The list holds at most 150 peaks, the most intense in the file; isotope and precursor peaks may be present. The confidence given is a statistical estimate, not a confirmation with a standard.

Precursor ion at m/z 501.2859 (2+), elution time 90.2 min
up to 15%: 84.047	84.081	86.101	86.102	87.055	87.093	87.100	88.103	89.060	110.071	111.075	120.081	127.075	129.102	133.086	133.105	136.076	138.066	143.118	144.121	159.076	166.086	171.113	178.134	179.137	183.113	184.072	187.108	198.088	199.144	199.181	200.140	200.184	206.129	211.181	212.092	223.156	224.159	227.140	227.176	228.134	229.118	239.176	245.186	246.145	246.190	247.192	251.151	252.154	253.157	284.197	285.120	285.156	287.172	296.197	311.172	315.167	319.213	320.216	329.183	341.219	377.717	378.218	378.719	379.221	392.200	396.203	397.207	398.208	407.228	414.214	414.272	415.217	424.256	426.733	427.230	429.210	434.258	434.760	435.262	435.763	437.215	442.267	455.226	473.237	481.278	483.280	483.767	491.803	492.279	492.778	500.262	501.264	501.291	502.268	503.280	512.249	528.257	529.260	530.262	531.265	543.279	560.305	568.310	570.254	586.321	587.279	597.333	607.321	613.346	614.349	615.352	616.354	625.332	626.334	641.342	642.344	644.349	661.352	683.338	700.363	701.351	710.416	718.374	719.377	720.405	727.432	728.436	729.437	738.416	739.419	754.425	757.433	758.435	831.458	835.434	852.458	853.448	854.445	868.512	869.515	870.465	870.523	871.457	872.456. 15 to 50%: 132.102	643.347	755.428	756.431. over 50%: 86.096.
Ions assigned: imm(L/I) 86.10, b9 756.43, b8 643.35, y1 132.10, b9 isotope 757.43, a2 143.12, b2 171.11, y8 718.37, y2 246.15, b3 284.20, b9-H2O 738.42, b8 isotope 644.35, precursor-H2O++ 492.28, a9 728.44, y6 560.31, y2-NH3 229.12, imm(N) 87.06, b8-H2O 625.33, b5 442.27, b10-H2O 852.46, b10 870.47, y1 isotope 133.11, y2-H2O 228.13, b10-NH3 853.45, b7-H2O 568.31, y8 isotope 719.38, y9 831.46, precursor-H2O++ isotope 492.78, int. LL-CO 199.18, b4 341.22, y8-H2O 700.36, y8-NH3 701.35, y7 661.35, b5-H2O 424.26, int. LL 227.18, a9 isotope 729.44, b9 2nd isotope 758.44, a5 414.27, b8-H2O isotope 626.33, b9-H2O isotope 739.42, int. GSGL 315.17, b7 586.32, int. GT 159.08, int. LGTG 329.18, y6-NH3 543.28, int. GLN 285.16, b6-H2O 481.28, y5 503.28, a2 isotope 144.12, b10-NH3 isotope 854.45
Possible identities:
* GLLGTGSGLNL | 99%
Formula: C43H76N12O15; Share of listed intensity explained: 54%; Bond coverage: 9 of 10; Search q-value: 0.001; Taxon: Homo sapiens; Measured neutral mass: 1000.557 Da

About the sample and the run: The sample comes from Homo sapiens. Recorded for this sample: run type: fraction series; strain: SK-N-MC expressing HLA-A*02:01; material: cells; health: Ewing sarcoma; treatment: interferon gamma; dose: 100 IU/mL; time: 24 h; extract: HLA class I peptides (bb7.2 immunoprecipitation); fraction: 7. No protease digestion was performed before the peptides were measured. Fragment spectra were generated by HCD and measured on Orbitrap Fusion.